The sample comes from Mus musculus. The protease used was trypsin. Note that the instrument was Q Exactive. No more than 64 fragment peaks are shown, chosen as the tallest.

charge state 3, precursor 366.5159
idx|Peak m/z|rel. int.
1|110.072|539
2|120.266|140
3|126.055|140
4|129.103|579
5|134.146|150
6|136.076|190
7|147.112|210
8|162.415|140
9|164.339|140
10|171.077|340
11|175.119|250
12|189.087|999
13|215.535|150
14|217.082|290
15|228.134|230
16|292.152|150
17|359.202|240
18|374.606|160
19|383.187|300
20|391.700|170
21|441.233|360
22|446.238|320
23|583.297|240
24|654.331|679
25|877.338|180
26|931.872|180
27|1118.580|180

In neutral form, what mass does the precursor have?
Neutral mass = 3 × (m/z − 1.00728) = 1096.526 Da.

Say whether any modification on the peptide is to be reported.
Nope.

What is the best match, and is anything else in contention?
SEVQAHSPSR
Match confidence: 99%

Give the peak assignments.
110.072 imm. H, 175.119 y1, 189.087 a2, 217.082 b2, 228.134 VQ internal, 292.152 y5++, 359.202 y3, 383.187 y7-NH3++, 391.700 y7++, 441.233 y8++, 446.238 y4, 583.297 y5, 654.331 y6

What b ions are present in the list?
b2.

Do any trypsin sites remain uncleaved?
None present.